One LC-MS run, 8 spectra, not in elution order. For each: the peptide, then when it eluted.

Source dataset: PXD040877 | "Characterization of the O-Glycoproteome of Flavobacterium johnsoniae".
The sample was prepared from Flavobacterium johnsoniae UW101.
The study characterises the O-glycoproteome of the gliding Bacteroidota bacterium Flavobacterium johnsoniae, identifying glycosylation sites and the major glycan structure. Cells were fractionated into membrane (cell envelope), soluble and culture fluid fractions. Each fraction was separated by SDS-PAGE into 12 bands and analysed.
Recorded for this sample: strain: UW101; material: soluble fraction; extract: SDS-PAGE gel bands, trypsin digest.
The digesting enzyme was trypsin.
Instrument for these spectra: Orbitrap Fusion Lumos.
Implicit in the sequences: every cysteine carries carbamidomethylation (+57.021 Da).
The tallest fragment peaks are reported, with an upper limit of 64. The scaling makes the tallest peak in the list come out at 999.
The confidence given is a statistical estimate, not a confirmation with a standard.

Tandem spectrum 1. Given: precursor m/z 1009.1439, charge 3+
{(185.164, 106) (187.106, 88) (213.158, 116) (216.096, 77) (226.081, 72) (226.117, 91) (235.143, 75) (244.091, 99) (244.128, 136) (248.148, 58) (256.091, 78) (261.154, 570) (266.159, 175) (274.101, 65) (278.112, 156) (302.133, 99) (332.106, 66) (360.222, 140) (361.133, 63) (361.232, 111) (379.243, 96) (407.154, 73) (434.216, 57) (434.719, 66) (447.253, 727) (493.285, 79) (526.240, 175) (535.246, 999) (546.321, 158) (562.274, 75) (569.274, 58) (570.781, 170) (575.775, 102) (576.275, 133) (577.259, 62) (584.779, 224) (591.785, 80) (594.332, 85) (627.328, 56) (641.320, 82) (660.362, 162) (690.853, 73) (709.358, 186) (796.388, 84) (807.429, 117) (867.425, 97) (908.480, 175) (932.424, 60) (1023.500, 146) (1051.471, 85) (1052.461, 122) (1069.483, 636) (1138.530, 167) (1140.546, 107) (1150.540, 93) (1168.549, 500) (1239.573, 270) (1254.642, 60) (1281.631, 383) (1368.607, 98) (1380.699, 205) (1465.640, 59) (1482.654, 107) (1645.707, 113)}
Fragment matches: y2 (261.154) | y3 (360.222) | y4 (447.253) | y5 (546.321) | y6 (660.362) | y7 (807.429) | y8 (908.480) | y9 (1023.500) | y10 (1138.530) | y11 (1239.573) | y12 (1368.607) | y13 (1482.654) | y14 (1645.707) | b2 (266.159) | b3 (379.243) | b4 (493.285) | b5 (594.332) | b6 (709.358) | b7 (796.388) | b8 (867.425) | b8(2+) (434.216) | b10 (1069.483) | b10(2+) (535.246) | b11 (1168.549) | b11(2+) (584.779) | b12 (1281.631) | b12(2+) (641.320) | b13 (1380.699) | b13(2+) (690.853) | y2-17 (244.128) | y13-17 (1465.640) | b2-18 (248.148) | b3-18 (361.232) | b10-18 (1051.471) | b10-17 (1052.461) | b10-18(2+) (526.240) | b11-18 (1150.540) | b11-18(2+) (575.775) | VL-28 internal (185.164) | VS internal (187.106) | VL internal (213.158) | NT internal (216.096) | NE-18 internal (226.081) | NE internal (244.091) | DSA-18 internal (256.091) | DSA internal (274.101) | YN internal (278.112) | SDV internal (302.133) | TDD internal (332.106) | DSAS internal (361.133) | YNE internal (407.154) | b11-18(2+)+i (576.275)
Peptide: HKLNTDSASDVLVYNETDDTFNVSVNK (99%)
Recorded at 33.1 min

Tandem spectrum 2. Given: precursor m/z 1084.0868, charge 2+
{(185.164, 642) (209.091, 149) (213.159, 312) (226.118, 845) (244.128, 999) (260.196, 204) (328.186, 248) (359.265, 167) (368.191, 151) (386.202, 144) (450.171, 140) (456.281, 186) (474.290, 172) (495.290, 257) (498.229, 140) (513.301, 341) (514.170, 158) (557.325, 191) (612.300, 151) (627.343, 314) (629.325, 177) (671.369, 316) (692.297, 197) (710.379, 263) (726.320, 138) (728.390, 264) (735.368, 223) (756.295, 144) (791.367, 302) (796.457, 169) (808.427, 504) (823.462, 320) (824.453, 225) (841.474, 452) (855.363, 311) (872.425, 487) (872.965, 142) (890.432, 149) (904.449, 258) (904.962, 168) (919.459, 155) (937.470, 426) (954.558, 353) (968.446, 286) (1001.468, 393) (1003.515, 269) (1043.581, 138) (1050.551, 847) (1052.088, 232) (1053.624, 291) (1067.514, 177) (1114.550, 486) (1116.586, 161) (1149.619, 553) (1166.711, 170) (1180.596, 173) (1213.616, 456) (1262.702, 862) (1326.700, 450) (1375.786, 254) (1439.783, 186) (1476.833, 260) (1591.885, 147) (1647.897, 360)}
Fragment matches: y2 (260.196) | y3 (359.265) | y4 (474.290) | y6 (735.368) | y7 (872.425) | y8 (1001.468) | y9 (1114.550) | y10 (1213.616) | y11 (1326.700) | y12 (1439.783) | b2 (213.159) | b3 (328.186) | b4 (456.281) | b5 (513.301) | b6 (627.343) | b7 (728.390) | b8 (841.474) | b9 (954.558) | b10 (1053.624) | b11 (1166.711) | b16(2+) (904.962) | y5-64 (557.325) | y6-64 (671.369) | y7-64 (808.427) | y8-64 (937.470) | y9-64 (1050.551) | y10-64 (1149.619) | y11-64 (1262.702) | y12-64 (1375.786) | y13-64 (1476.833) | y15-64 (1647.897) | b5-18 (495.290) | b7-18 (710.379) | b8-18 (823.462) | b8-17 (824.453) | a2 (185.164) | precursor-64(2+) (1052.088) | DK internal (244.128) | GNTI internal (386.202) | HNM[Oxidation]D internal (514.170)
Peptide: LVDKGNTILVIEHNM[Oxidation]DVIK (99%)
Recorded at 30.4 min

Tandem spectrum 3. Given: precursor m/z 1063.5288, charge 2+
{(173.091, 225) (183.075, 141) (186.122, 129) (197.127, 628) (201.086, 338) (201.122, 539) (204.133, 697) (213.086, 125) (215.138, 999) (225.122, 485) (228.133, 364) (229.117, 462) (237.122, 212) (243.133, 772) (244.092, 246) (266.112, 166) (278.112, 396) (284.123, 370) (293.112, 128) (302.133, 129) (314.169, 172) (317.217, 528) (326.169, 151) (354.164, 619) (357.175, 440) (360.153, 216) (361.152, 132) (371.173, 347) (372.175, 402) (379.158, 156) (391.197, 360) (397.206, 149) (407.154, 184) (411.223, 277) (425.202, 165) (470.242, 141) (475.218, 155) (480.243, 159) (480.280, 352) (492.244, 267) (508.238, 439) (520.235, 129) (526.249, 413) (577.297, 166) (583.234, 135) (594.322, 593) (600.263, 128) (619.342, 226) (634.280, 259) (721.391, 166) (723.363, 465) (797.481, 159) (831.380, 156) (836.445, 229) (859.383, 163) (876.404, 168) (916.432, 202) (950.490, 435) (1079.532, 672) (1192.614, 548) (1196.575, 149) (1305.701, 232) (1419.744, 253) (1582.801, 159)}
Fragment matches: y2 (204.133) | y3 (317.217) | y4 (480.280) | y5 (594.322) | y6 (723.363) | y7 (836.445) | y8 (950.490) | y9 (1079.532) | y10 (1192.614) | y11 (1305.701) | y12 (1419.744) | y13 (1582.801) | b2 (243.133) | b3 (372.175) | y2-18 (186.122) | y5-17 (577.297) | b2-18 (225.122) | b3-18 (354.164) | b4-18 (425.202) | b5-18 (526.249) | b8-18 (916.432) | a2 (215.138) | AT internal (173.091) | EA-18 internal (183.075) | EA internal (201.086) | NL internal (228.133) | EN internal (244.092) | YN internal (278.112) | EAT-18 internal (284.123) | EAT internal (302.133) | LEA internal (314.169) | IEN internal (357.175) | TYN-18 internal (361.152) | TYN internal (379.158) | YNL internal (391.197) | ENY internal (407.154) | TYNL internal (492.244) | LENY internal (520.235)
Peptide: ELEATYNLIENLENYLGK (99%)
Recorded at 51.0 min

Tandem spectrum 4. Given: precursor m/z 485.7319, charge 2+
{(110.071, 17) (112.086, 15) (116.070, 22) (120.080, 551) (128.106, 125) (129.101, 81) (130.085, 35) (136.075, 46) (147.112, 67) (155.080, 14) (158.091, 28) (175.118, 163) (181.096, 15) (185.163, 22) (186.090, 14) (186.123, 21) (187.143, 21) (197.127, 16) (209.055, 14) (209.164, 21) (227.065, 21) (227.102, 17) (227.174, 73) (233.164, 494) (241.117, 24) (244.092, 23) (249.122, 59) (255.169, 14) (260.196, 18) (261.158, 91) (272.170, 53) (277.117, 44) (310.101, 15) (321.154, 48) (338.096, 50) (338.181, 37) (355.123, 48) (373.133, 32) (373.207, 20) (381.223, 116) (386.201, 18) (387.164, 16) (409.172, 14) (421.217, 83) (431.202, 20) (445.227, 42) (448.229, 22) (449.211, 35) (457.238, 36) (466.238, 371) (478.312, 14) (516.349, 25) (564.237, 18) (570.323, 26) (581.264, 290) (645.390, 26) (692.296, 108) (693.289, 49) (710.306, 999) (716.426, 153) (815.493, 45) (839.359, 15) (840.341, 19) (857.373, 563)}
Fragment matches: y1 (175.118) | y2 (338.181) | y3 (466.238) | y4 (581.264) | y5 (710.306) | y6 (857.373) | b2 (261.158) | y1-17 (158.091) | y2-17 (321.154) | y3-18 (448.229) | y3-17 (449.211) | y4-17 (564.237) | y5-18 (692.296) | y6-18 (839.359) | y6-17 (840.341) | a2 (233.164) | DQ internal (244.092) | FE-28 internal (249.122) | FE internal (277.117) | EDQ-18 internal (355.123) | EDQ internal (373.133) | Imm-R-17 (112.086) | Imm-F (120.080) | Imm-Y (136.075)
Peptide: LFEDQYR (99%)
Recorded at 27.0 min

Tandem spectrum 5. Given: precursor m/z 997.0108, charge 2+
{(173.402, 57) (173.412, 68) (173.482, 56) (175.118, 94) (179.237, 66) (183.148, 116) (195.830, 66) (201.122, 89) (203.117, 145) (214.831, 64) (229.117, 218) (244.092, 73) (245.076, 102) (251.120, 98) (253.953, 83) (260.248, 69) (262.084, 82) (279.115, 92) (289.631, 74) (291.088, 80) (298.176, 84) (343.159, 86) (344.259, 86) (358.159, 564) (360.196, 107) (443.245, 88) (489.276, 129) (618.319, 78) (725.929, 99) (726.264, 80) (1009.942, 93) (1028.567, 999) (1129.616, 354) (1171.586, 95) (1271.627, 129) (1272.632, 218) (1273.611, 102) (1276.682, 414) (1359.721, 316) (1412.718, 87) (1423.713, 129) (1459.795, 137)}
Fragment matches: y1 (175.118) | y4 (489.276) | y5 (618.319) | y9 (1028.567) | y10 (1129.616) | y11 (1276.682) | y12 (1423.713) | b2 (229.117) | b3 (358.159) | y12-64 (1359.721) | a2 (201.122) | EN internal (244.092) | DE internal (245.076) | VEN internal (343.159) | IVM[Oxidation] internal (360.196) | LTVE internal (443.245)
Peptide: IDEIVM[Oxidation]FTPLTVENISR (99%)
Recorded at 43.1 min

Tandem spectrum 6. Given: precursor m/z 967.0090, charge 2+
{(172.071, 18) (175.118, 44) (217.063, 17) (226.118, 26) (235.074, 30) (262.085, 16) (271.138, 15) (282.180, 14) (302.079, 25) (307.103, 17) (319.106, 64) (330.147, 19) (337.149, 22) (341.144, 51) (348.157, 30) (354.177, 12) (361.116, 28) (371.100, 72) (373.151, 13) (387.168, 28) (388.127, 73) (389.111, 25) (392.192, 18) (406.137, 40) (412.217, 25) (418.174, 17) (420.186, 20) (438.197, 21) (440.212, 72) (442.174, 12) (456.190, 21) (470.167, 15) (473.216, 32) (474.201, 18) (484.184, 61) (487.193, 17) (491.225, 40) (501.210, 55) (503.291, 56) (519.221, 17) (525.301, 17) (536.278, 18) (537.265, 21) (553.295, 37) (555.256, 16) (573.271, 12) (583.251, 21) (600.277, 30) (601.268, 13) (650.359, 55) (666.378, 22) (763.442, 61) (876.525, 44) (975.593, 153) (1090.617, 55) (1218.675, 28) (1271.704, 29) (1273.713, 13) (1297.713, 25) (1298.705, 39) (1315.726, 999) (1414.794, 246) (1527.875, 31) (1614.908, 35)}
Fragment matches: y1 (175.118) | y5 (503.291) | y6 (650.359) | y7 (763.442) | y8 (876.525) | y9 (975.593) | y10 (1090.617) | y11 (1218.675) | y12 (1315.726) | y13 (1414.794) | y14 (1527.875) | y15 (1614.908) | b2 (172.071) | b3 (319.106) | b4 (406.137) | b5 (519.221) | y12-18 (1297.713) | y12-17 (1298.705) | b3-17 (302.079) | b4-18 (388.127) | b4-17 (389.111) | b5-18 (501.210) | b6-18 (600.277) | b6-17 (601.268) | a5 (491.225) | M[Oxidation]S-18 internal (217.063) | PQ internal (226.118) | M[Oxidation]S internal (235.074) | NM[Oxidation] internal (262.085) | M[Oxidation]SI-18 internal (330.147) | PQD internal (341.144) | M[Oxidation]SI internal (348.157) | VPQD internal (440.212) | PQDVI internal (553.295) | PQDVIL internal (666.378)
Peptide: GNM[Oxidation]SIVPQDVILFGGTIR (99%)
Recorded at 42.4 min

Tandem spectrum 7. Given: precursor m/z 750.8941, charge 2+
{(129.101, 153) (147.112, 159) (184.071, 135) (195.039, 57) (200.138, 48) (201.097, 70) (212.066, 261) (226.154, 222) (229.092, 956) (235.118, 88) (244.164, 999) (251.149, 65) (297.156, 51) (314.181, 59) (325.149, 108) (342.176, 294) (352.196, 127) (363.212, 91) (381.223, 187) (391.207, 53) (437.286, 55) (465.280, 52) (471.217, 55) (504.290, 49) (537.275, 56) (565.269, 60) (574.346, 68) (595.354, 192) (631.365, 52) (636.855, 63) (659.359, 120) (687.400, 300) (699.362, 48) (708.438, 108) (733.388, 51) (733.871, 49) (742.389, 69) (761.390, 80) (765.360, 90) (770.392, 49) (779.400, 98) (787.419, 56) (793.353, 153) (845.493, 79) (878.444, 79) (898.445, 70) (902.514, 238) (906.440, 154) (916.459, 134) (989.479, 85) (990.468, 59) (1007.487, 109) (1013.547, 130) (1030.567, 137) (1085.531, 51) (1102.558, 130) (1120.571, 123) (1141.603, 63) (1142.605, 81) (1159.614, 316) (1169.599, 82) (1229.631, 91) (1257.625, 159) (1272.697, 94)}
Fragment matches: y1 (147.112) | y2 (244.164) | y3 (381.223) | y5 (595.354) | y6 (708.438) | y7 (845.493) | y8 (902.514) | y9 (1030.567) | y10 (1159.614) | y11 (1272.697) | y11(2+) (636.855) | b2 (229.092) | b3 (342.176) | b4 (471.217) | b7 (793.353) | b8 (906.440) | b9 (1007.487) | b10 (1120.571) | b11 (1257.625) | y1-18 (129.101) | y2-18 (226.154) | y3-18 (363.212) | y9-17 (1013.547) | y10-18 (1141.603) | b2-17 (212.066) | b3-17 (325.149) | b9-18 (989.479) | b9-17 (990.468) | b10-18 (1102.558) | a2 (201.097) | a3 (314.181) | a7 (765.360) | a8 (878.444) | a11 (1229.631) | precursor-17(2+) (742.389) | HP internal (235.118) | HI internal (251.149) | HIT internal (352.196) | HITL internal (465.280) | y10-18+i (1142.605)
Peptide: NNIEQGHITLHPK (99%)
Recorded at 22.1 min

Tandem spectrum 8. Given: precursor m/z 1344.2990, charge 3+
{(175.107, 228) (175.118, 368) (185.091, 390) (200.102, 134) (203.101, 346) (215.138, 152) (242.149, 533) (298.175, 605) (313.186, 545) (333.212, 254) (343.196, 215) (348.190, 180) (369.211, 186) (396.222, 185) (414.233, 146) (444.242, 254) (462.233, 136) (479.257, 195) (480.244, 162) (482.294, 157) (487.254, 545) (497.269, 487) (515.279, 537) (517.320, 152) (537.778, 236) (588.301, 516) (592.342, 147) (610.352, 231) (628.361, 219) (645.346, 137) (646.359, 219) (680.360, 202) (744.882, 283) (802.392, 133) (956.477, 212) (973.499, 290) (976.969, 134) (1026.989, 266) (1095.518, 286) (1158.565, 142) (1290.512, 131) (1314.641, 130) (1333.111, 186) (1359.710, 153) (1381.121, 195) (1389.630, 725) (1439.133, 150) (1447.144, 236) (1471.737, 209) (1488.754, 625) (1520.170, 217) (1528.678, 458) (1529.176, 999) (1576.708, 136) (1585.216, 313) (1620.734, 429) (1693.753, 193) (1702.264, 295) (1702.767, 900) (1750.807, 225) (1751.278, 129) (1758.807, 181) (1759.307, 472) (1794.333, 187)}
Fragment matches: y1 (175.118) | y4 (517.320) | y5 (646.359) | y8 (973.499) | y8(2+) (487.254) | y9(2+) (537.778) | y10(2+) (588.301) | y12 (1359.710) | y12(2+) (680.360) | y13 (1488.754) | y13(2+) (744.882) | y14(2+) (802.392) | y18(2+) (1026.989) | y19(2+) (1095.518) | y24(2+) (1389.630) | y25(2+) (1447.144) | y26(2+) (1528.678) | y27(2+) (1585.216) | y28(2+) (1620.734) | y29(2+) (1702.264) | y30(2+) (1758.807) | y31(2+) (1794.333) | b2 (203.101) | b4 (444.242) | b5 (515.279) | b6 (628.361) | y8-17 (956.477) | y10-17 (1158.565) | y13-17 (1471.737) | y24-17(2+) (1381.121) | y26-17(2+) (1520.170) | y27-17(2+) (1576.708) | y29-17(2+) (1693.753) | b2-18 (185.091) | b3-18 (298.175) | b5-18 (497.269) | b6-18 (610.352) | a2 (175.107) | QA internal (200.102) | TL internal (215.138) | LQ internal (242.149) | LQA internal (313.186) | TLQ internal (343.196) | ALY internal (348.190) | TLQA internal (414.233) | y26(2+)+i (1529.176) | y29(2+)+i (1702.767) | y30(2+)+i (1759.307)
Peptide: TTLQALYAIYDNCNSLHTNAYDEAITTPTEESVRR (99%)
Recorded at 38.0 min